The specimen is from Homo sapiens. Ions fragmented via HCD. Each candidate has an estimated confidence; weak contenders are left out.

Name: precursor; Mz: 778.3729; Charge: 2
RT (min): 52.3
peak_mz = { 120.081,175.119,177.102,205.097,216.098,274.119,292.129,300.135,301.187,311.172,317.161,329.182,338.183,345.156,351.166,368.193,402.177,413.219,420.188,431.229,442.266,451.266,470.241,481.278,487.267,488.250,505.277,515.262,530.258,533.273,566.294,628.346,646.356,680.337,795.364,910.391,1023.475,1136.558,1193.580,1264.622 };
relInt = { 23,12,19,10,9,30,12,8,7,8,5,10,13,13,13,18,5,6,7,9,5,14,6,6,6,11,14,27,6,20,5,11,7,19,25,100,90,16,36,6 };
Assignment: GFSAGLIDDNDLYR, probability 0.99
Modified residues: none; Theoretical neutral mass: 1554.7314 Da; Mass error: -0.1 ppm; Intensity explained: 83%; Bond coverage: 12 of 13; Protein match: Ubiquitin-conjugating enzyme E2 G1 (UBE2G1, P62253); Species: Homo sapiens
Fragment annotation:
120.081,Imm-F
175.119,y1
177.102,a2
205.097,b2
216.098,int(SAG)
274.119,b3-H2O
292.129,b3
329.182,int(SAGL)
338.183,y2
345.156,b4-H2O
402.177,b5-H2O
420.188,b5
451.266,y3
505.277,a6
515.262,b6-H2O
533.273,b6
566.294,y4
628.346,b7-H2O
646.356,b7
680.337,y5
795.364,y6
910.391,y7
1023.475,y8
1136.558,y9
1193.580,y10
1264.622,y11